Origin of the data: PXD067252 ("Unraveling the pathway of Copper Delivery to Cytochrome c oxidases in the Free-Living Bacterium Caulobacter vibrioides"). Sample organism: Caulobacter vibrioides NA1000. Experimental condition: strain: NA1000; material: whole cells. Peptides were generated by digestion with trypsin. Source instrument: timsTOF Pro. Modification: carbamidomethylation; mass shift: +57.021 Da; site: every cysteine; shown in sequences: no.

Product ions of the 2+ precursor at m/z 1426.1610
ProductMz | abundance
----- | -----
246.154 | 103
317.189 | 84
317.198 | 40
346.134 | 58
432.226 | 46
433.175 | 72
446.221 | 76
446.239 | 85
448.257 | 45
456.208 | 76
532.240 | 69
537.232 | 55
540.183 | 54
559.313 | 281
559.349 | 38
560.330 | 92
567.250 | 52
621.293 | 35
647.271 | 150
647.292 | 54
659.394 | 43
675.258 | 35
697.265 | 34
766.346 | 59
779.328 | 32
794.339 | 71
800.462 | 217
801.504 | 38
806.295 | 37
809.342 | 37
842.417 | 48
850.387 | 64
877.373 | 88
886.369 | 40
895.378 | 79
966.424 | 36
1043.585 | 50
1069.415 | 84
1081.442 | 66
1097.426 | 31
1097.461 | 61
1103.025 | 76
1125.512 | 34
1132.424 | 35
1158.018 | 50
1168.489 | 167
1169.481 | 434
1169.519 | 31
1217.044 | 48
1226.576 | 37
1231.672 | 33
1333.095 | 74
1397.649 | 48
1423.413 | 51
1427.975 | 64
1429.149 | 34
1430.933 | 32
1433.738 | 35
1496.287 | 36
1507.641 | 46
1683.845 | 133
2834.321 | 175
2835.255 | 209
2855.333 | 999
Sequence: VSDVMDFTSDAPGANDDASGVAAVIEAAR
Certainty: very strong
Other candidates: none close
Calculated monoisotopic mass: 2850.2978 Da
Precursor mass error: +3.4 ppm
Share of listed intensity explained: 36%
Bond coverage: 14 of 28
From protein: M28 Zn-Peptidase (CCNA_00933, A0A0H3C4Z2)
Location: 145-173
Measured neutral mass: 2850.307 Da
Order not shown by the fragments: V1-S2, D3-M5, S9-D10, P12-N15, D16-A18, S19-V21, A22-V24, A28-R29
Assigned peaks:
  246.154 y2
  317.189 y3
  433.175 internal SDVM
  446.239 y4
  532.240 b5
  559.313 y5
  647.271 b6
  766.346 a7
  794.339 b7
  800.462 y8
  842.417 y18²⁺
  877.373 b8-H2O
  895.378 b8
  1043.585 y11
  1097.461 b10
  1103.025 y23²⁺
  1168.489 b11
  1217.044 y25-H2O²⁺
  1333.095 y27²⁺
  1507.641 b15
  1683.845 y18